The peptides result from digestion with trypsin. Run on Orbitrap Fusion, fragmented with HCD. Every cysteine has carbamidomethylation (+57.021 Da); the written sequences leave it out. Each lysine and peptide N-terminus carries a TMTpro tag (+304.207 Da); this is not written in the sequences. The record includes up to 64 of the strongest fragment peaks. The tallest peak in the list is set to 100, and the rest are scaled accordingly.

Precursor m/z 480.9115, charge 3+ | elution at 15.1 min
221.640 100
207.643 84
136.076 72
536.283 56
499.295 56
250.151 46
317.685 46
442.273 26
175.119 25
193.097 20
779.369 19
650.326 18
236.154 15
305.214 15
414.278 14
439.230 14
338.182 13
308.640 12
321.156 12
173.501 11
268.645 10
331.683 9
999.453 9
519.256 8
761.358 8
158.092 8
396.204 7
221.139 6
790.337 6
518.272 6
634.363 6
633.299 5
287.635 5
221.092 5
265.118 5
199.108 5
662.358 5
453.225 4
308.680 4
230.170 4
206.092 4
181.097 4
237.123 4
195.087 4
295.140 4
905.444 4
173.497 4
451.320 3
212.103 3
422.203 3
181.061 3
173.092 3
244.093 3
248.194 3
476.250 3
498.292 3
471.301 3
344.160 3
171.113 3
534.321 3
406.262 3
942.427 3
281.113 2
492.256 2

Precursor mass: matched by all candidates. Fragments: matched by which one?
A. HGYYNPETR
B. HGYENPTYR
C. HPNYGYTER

Answer: B

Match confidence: 99%
Assignments: y1 at 175.119 | y2 at 338.182 | y3 at 439.230 | y4 at 536.283 | y4(2+) at 268.645 | y5 at 650.326 | y6 at 779.369 | y7 at 942.427 | y8 at 999.453 | b1 at 442.273 | b1(2+) at 221.640 | b2 at 499.295 | b2(2+) at 250.151 | b3 at 662.358 | b3(2+) at 331.683 | b4(2+) at 396.204 | b5 at 905.444 | b5(2+) at 453.225 | y1-NH3 at 158.092 | y2-NH3 at 321.156 | y3-NH3 at 422.203 | y4-H2O at 518.272 | y4-NH3 at 519.256 | y5-NH3 at 633.299 | y6-H2O at 761.358 | a1 at 414.278 | a2 at 471.301 | a3 at 634.363 | internal PT-CO at 171.113 | internal PT-H2O at 181.097 | internal GY-CO at 193.097 | internal PT at 199.108 | internal NP at 212.103 | internal GY at 221.092 | internal TY-CO at 237.123 | internal EN at 244.093 | internal TY at 265.118 | imm. Y at 136.076 | cleaved tag at 305.214